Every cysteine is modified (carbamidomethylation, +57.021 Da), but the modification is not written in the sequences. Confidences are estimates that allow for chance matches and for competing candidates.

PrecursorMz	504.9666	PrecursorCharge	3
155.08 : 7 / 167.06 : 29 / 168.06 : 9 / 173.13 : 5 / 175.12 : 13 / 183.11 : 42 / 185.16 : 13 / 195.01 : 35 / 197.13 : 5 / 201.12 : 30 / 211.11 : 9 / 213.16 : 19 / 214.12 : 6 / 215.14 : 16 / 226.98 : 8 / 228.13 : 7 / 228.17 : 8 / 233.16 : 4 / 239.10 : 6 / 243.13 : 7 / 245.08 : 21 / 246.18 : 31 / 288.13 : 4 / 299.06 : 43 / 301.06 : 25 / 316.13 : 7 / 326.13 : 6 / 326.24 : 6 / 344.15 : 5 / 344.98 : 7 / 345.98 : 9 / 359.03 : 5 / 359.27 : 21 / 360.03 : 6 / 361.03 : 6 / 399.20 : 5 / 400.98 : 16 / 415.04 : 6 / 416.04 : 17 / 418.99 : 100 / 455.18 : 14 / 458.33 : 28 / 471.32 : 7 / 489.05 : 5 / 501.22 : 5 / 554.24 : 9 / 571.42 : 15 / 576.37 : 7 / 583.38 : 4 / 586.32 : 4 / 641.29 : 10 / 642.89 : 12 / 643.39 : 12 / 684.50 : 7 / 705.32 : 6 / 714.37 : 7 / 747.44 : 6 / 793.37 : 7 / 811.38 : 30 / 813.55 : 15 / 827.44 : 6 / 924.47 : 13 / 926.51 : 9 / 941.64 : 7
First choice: EVDEVKELIVIVK
Reliability: 0.99
Mods: none
Calculated monoisotopic mass: 1511.8811 Da
Share of listed intensity explained: 33%
Bonds covered: 9 of 12
Fragment ions:
- a2, 201.12
- b2-H2O, 211.11
- y2-H2O, 228.17
- y2, 246.18
- b3-H2O, 326.13
- internal LIV, 326.24
- b3, 344.15
- y3, 359.27
- b4-H2O, 455.18
- y4, 458.33
- y8^2, 471.32
- b5-H2O, 554.24
- y5, 571.42
- y10-H2O^2, 576.37
- y11^2, 642.89
- y11^2 isotope, 643.39
- y6, 684.50
- b7-H2O, 811.38
- y7, 813.55
- b8-H2O, 924.47
- y8, 941.64

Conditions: Sample: Nicotiana benthamiana. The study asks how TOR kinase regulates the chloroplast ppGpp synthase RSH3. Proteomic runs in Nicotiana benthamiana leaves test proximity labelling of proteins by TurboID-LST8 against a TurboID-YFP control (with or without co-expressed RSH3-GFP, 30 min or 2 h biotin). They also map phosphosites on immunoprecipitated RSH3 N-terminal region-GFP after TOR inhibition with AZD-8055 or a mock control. Agroinfiltrated leaves; biotin-labelled proteins enriched on streptavidin beads, or GFP-fusions immunoprecipitated with anti-GFP nanobody beads; on-bead or S-trap trypsin digestion; C18 nanoLC, Q Exactive Plus positive mode, top-10 DDA. Sample details: material: leaf; treatment: AZD-8055 (TOR inhibitor); dose: 10 µM. Digestion of the proteins employed trypsin. The data were collected using HCD fragmentation.